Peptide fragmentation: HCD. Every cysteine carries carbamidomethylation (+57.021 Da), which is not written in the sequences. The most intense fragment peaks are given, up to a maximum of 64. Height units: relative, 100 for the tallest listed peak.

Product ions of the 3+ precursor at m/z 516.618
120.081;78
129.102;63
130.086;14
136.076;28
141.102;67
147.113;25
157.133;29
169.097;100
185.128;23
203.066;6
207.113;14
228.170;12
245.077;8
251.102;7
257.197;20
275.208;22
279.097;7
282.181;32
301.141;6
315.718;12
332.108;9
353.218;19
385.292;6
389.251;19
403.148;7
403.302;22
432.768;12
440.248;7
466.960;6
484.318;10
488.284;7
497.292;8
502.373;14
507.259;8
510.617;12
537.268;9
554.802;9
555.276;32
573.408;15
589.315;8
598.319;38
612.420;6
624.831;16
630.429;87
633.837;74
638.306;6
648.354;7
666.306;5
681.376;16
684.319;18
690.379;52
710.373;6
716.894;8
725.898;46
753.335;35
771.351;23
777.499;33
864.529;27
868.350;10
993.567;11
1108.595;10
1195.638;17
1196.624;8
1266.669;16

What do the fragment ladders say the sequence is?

From precursor m/z 516.618 and charge 3+, the neutral mass comes to 1546.832 Da.

y ions in order from the C-terminus, measured from water plus a proton (19.018):
y1 147.113: +128.095 = K
y2 275.208: +128.095 = K
y3 403.302: +128.094 = K
y4 502.373: +99.071 = V
y5 573.408: +71.035 = A
y6 630.429: +57.021 = G
y7 777.499: +147.070 = F
y8 864.529: +87.030 = S
y9 993.567: +129.038 = E
y10 1108.595: +115.028 = D
y11 1195.638: +87.043 = S
y12 1266.669: +71.031 = A
Intact peptide (MH+) less the final y ion: 281.17 = a gap of unknown composition

b series (read from the N-terminus; start 1.007, a proton):
b2 169.097: +168.090 = maybe A + P; order not shown
b3 282.181: +113.084 = L/I
b4 353.218: +71.037 = A
b5 440.248: +87.030 = S
b6 555.276: +115.028 = D
b7 684.319: +129.043 = E
b8 771.351: +87.032 = S

From these steps alone: {168.090}LASDESFGAVKKK. L = Leu or Ile.

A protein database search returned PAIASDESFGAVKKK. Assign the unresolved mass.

168.090 Da is PA, whose residues add up to 168.090.
Its calculated mass is 1546.836 Da, and the precursor gives 1546.832.

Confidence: confident, 99%
Marked peaks:
immonium F: 120.081
y1-H2O: 129.102
y1-NH3: 130.086
a2: 141.102
y1: 147.113
internal-AI-CO: 157.133
b2: 169.097
internal-AI: 185.128
internal-SD: 203.066
internal-VK: 228.170
internal-DE: 245.077
y2-H2O: 257.197
y2: 275.208
b3: 282.181
y6^2: 315.718
internal-SDE: 332.108
b4: 353.218
y3-H2O: 385.292
y7^2: 389.251
internal-ASDE: 403.148
y3: 403.302
y8^2: 432.768
b5: 440.248
y9-H2O^2: 488.284
y9^2: 497.292
y4: 502.373
precursor-H2O^3: 510.617
b6-H2O: 537.268
y10^2: 554.802
b6: 555.276
y5: 573.408
y11-H2O^2: 589.315
y11^2: 598.319
y12-H2O^2: 624.831
y6: 630.429
y12^2: 633.837
b7-H2O: 666.306
y13-H2O^2: 681.376
b7: 684.319
y13^2: 690.379
y14-H2O^2: 716.894
y14^2: 725.898
b8-H2O: 753.335
b8: 771.351
y7: 777.499
y8: 864.529
y9: 993.567
y10: 1108.595
y11: 1195.638
y12: 1266.669